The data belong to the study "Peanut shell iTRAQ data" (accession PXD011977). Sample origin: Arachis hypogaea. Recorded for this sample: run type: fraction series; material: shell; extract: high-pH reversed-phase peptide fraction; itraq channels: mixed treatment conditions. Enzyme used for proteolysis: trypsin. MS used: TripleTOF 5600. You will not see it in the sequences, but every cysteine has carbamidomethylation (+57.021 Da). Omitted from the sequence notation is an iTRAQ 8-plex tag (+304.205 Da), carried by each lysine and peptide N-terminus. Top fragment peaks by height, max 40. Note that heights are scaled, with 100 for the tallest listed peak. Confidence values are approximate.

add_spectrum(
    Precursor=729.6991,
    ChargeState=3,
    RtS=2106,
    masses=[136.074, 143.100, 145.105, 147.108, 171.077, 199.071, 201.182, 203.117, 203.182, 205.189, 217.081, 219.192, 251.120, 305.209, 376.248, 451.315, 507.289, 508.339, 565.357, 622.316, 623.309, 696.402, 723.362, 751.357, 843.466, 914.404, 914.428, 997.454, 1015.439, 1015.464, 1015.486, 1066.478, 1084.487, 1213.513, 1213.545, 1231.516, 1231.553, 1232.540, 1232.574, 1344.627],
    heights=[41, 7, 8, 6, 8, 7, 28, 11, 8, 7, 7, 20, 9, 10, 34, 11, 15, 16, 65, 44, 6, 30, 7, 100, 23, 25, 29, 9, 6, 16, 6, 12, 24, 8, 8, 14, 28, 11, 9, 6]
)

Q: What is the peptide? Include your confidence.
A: AMDEYTSEIFMGGK
Estimated confidence: confident, 99%

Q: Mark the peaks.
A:
| m/z | ion |
|---|---|
| 451.32 | y1 |
| 508.34 | y2 |
| 565.36 | y3 |
| 696.40 | y4 |
| 843.47 | y5 |
| 376.25 | b1 |
| 507.29 | b2 |
| 622.32 | b3 |
| 751.36 | b4 |
| 914.43 | b5 |
| 1015.46 | b6 |
| 1231.55 | b8 |
| 1344.63 | b9 |
| 997.45 | b6-18 |
| 1084.49 | b7-18 |
| 1213.55 | b8-18 |
| 723.36 | a4 |
| 199.07 | internal SE-18 |
| 217.08 | internal SE |
| 136.07 | immonium Y |
| 305.21 | cleaved tag |

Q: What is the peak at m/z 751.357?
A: That's b4 at m/z 751.357, in other words the first 4 residues (AMDE), charge 1+.

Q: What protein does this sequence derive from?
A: inositol-3-phosphate synthase (Ahy_A03g011898, A0A444ZX63), residues 398 to 411; the same sequence is also encoded elsewhere (other genes: 3).

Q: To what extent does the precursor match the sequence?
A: The calculated m/z is 729.7022, so the error is -4.3 ppm.